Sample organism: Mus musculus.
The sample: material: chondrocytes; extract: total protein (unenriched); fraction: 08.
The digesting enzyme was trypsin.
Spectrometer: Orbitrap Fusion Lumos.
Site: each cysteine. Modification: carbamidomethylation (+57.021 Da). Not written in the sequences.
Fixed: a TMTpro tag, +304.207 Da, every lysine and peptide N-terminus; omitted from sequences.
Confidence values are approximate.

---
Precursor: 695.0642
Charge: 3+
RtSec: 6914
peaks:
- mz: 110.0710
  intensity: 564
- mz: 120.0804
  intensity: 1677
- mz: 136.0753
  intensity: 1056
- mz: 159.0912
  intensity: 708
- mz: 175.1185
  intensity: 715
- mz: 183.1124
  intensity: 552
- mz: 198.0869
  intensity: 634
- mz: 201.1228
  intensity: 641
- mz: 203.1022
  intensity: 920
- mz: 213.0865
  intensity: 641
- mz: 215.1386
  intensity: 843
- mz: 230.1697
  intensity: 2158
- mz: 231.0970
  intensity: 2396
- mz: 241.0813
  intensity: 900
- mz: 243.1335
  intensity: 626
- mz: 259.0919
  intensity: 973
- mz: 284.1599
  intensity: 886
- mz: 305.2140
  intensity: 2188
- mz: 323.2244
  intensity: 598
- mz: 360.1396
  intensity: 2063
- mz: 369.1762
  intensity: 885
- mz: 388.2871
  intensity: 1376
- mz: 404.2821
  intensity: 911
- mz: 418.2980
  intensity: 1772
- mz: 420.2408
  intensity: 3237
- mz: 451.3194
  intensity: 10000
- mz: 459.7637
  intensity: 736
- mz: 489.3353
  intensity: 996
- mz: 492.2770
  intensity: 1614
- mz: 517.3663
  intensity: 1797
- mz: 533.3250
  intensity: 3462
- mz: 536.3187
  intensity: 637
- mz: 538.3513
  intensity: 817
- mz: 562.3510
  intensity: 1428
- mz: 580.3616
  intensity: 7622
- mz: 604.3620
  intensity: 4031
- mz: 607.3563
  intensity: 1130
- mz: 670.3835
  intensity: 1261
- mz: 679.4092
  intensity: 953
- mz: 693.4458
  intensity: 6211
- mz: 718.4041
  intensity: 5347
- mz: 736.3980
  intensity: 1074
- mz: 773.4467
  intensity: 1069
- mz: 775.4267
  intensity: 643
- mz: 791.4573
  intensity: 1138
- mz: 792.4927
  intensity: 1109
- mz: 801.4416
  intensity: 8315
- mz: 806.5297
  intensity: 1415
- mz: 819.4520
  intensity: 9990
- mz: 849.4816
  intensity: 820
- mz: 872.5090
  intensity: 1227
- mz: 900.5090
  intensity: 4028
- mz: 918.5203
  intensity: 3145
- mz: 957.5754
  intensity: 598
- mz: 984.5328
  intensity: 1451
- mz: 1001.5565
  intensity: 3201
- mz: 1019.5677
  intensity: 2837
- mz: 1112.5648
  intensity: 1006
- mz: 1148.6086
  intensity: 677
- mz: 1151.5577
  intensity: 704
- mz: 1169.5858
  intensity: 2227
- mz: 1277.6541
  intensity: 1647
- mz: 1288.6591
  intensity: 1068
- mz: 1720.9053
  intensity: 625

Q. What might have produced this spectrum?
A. N(+0.98)LANTVTEEILEK
Match confidence: firm, 99%
Also possible: none in contention

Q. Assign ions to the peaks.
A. {"183.11": "internal TV-18", "201.12": "internal TV", "203.10": "internal TE-28", "213.09": "internal TE-18", "215.14": "internal EI-28", "231.10": "internal TE", "241.08": "internal EE-18", "243.13": "internal EI", "259.09": "internal EE", "305.21": "intact tag", "360.14": "internal TEE", "420.24": "b1", "451.32": "y1", "533.33": "b2", "562.35": "y2-18", "580.36": "y2", "604.36": "b3", "693.45": "y3", "718.40": "b4", "791.46": "a5", "801.44": "b5-18", "806.53": "y4", "819.45": "b5", "900.51": "b6-18", "918.52": "b6", "1001.56": "b7-18", "1019.57": "b7", "1148.61": "b8", "1277.65": "b9"}

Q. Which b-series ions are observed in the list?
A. b1, b2, b3, b4, b5, b6, b7, b8 and b9.